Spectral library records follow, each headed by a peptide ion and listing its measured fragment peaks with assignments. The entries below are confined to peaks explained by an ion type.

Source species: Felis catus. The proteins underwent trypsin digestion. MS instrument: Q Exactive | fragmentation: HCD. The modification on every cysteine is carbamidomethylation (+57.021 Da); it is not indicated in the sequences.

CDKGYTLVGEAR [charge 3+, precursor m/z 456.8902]
133.043 59 "a1",
136.076 196 "imm(Y)",
158.092 35 "y1-NH3",
175.119 138 "y1",
187.072 47 "internal-GE",
229.130 73 "y2-NH3",
246.156 447 "y2",
266.148 48 "y5++",
276.066 37 "b2",
354.145 57 "b6-H2O++",
375.200 58 "y3",
415.194 39 "y4-NH3",
432.220 999 "y4",
531.289 517 "y5",
596.252 33 "a5",
624.243 42 "b5",
644.376 77 "y6",
707.281 127 "b6-H2O",
725.292 176 "b6",
820.367 49 "b7-H2O",
838.373 128 "b7"
P(correct): 99%

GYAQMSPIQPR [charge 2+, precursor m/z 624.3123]
101.071 179 "imm(Q)",
136.076 762 "imm(Y)",
175.119 252 "y1",
193.097 859 "a2",
200.103 494 "internal-AQ",
221.092 544 "b2",
226.118 115 "internal-QP",
272.172 589 "y2",
292.129 265 "b3",
400.230 113 "y3",
469.747 225 "y8-H2O++",
610.366 878 "y5",
697.399 999 "y6",
828.438 876 "y7",
939.464 94 "y8-NH3",
956.494 201 "y8",
1027.531 182 "y9"
P(correct): 99%

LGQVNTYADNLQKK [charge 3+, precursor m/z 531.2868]
101.071 562 "imm(Q)",
129.102 378 "y1-H2O",
130.086 138 "y1-NH3",
136.076 999 "imm(Y)",
143.118 270 "a2",
147.113 285 "y1",
171.113 483 "b2",
186.087 886 "internal-GQ",
188.103 136 "internal-NT-CO",
214.119 198 "internal-VN",
216.098 196 "internal-NT",
275.208 238 "y2",
299.171 391 "b3",
403.266 143 "y3",
408.733 114 "y7++",
490.264 178 "y8++",
516.350 118 "y4",
540.788 165 "y9++",
588.804 118 "y10-H2O++",
589.301 196 "y10-NH3++",
597.810 360 "y10++",
630.395 287 "y5",
638.833 128 "y11-NH3++",
647.344 348 "y11++",
702.864 208 "y12-NH3++",
731.371 223 "y13-NH3++",
739.883 419 "y13++",
745.419 353 "y6",
816.456 783 "y7",
979.519 458 "y8",
1080.567 255 "y9",
1194.612 307 "y10"
P(correct): 99%

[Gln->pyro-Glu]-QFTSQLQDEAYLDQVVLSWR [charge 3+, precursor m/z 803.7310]
136.076 783 "imm(Y)",
175.119 233 "y1",
244.093 161 "internal-QD",
316.114 115 "internal-DEA",
360.155 419 "b3",
364.150 120 "internal-EAY",
448.231 895 "y3",
561.314 719 "y4",
575.246 169 "b5",
660.382 999 "y5",
688.328 242 "b6",
759.449 672 "y6",
887.514 132 "y7"
P(correct): 99%

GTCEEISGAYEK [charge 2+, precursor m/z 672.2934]
102.056 44 "imm(E)",
129.103 186 "y1-H2O",
130.086 122 "y1-NH3",
131.081 145 "a2",
133.043 608 "imm(C(cam))",
136.076 156 "imm(Y)",
141.066 58 "b2-H2O",
147.113 211 "y1",
159.076 125 "b2",
216.098 43 "internal-SGA",
258.145 120 "y2-H2O",
262.086 181 "internal-TC",
276.154 230 "y2",
290.079 310 "internal-CE",
301.096 308 "b3-H2O",
319.107 106 "b3",
419.123 309 "internal-CEE",
439.219 281 "y3",
510.256 55 "y4",
559.182 46 "b5-H2O",
567.278 279 "y5",
577.190 51 "b5",
584.249 101 "y10-H2O++",
593.260 59 "y10++",
654.310 999 "y6",
767.392 501 "y7",
896.434 527 "y8",
1025.479 379 "y9",
1185.506 172 "y10"
P(correct): 99%

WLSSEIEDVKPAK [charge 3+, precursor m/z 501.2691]
102.055 177 "imm(E)",
129.102 999 "y1-H2O",
130.087 129 "y1-NH3",
147.113 228 "y1",
159.092 551 "imm(W)",
201.123 97 "y2-NH3",
272.176 405 "a2",
286.103 197 "internal-SSE-H2O",
300.171 92 "b2",
304.113 131 "internal-SSE",
315.202 431 "y3",
443.298 133 "y4",
542.368 103 "y5",
601.819 127 "y11++",
657.394 156 "y6",
786.435 298 "y7",
899.510 155 "y8"
P(correct): 99%